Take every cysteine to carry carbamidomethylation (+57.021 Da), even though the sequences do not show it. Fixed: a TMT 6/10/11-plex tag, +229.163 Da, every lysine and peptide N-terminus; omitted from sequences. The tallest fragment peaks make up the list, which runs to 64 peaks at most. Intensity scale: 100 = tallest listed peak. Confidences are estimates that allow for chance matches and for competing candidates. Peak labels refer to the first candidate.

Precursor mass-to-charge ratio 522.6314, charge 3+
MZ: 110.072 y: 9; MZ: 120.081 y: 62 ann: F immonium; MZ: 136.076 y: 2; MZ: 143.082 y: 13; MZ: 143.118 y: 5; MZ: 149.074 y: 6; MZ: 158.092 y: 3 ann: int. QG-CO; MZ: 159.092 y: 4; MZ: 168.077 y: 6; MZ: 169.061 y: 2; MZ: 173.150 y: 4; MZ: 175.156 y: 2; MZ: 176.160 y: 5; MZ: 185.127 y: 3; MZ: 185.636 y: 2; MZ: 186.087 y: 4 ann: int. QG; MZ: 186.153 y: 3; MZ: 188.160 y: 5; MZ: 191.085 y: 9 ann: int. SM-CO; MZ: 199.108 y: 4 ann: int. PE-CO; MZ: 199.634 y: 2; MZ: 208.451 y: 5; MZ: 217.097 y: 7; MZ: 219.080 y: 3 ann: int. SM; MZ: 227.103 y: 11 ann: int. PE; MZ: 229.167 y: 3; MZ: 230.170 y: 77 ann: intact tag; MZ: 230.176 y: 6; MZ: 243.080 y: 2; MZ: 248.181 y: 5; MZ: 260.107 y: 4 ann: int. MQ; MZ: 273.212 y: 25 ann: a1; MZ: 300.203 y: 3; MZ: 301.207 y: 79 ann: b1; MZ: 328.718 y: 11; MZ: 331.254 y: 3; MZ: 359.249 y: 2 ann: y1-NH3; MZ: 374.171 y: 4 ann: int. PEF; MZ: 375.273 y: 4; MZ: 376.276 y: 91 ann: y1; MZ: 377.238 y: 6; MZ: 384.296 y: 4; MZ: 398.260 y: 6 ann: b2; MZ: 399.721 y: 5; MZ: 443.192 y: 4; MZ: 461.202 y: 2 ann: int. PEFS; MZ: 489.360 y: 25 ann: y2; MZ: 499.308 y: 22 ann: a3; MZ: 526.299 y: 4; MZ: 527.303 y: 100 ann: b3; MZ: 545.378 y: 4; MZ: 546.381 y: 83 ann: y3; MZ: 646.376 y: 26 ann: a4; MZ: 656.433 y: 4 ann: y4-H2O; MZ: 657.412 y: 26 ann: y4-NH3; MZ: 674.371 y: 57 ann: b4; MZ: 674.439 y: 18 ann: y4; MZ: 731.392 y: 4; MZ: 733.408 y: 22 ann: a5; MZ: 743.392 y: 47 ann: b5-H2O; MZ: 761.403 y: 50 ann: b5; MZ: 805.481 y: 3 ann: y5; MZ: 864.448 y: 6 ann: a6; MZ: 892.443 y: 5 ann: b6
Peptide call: APEFSMQGLK [99%]
Mods: only the fixed ones | Chemical formula: C65[13C]8H118N14[15N]2O19S | Calculated mass: 1564.8689 Da | Bond coverage: 9 of 9 | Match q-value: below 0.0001 | Protein match: Epithelial cell adhesion molecule (EPCAM, P16422) | Residues: 256-265 | Protein's organism: Homo sapiens | Measured neutral mass: 1564.872 Da

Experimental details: The sample material stems from Homo sapiens. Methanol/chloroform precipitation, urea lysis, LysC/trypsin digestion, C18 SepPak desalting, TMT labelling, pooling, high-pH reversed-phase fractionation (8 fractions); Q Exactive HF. Sample details: run type: fraction series; material: cells; fraction: 6. Cleaved with trypsin. Instrument: Q Exactive HF (fragmentation by HCD).